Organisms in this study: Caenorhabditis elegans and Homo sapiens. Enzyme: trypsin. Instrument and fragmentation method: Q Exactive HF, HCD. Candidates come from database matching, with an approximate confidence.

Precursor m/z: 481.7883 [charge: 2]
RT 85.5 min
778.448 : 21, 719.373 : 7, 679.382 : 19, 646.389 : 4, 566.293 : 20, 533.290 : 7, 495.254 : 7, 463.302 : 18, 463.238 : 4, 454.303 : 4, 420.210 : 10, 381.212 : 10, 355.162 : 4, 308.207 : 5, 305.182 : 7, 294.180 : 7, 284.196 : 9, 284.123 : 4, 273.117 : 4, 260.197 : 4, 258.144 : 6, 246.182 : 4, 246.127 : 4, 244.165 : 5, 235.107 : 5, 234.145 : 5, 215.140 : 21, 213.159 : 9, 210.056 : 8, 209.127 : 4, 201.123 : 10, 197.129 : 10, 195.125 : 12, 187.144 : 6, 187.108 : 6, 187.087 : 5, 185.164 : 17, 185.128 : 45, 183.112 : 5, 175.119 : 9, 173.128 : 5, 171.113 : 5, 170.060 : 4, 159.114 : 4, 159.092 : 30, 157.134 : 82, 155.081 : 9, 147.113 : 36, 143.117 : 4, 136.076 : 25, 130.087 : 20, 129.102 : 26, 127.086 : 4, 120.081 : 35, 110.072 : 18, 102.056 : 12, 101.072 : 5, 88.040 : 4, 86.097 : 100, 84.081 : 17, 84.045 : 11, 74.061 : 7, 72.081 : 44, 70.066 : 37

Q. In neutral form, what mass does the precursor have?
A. 961.562 Da = 2 × (m/z − 1.00728).

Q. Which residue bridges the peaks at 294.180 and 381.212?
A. Measured gap 87.032 versus residue mass 87.032: a match to serine (S).

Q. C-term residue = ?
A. Lysine, K.

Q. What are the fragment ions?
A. 147.113 y1 +K, 294.180 y2 +F, 381.212 y3 +S, 495.254 y4 +N, 566.293 y5 +A, 679.382 y6 +L, 778.448 y7 +V, 185.128 b2 +AI, 284.196 b3 +V, 129.102 y1-H2O, 130.087 y1-NH3, 157.134 a2, 185.164 int. IV-CO, 213.159 int. IV, 235.107 int. SF, 273.117 int. ANS, 72.081 imm. V, 84.081 imm. K-NH3, 86.097 imm. L/I, 120.081 imm. F

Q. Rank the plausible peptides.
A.
1) AIVLANSFK (prob. 0.99)

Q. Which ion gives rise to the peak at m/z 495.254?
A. The peak at m/z 495.254 is y4: the last 4 residues (NSFK), charge 1+.

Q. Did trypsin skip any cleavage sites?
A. Zero missed sites.

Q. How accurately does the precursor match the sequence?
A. The theoretical value, m/z 481.7871, yields a relative error of +2.5 ppm.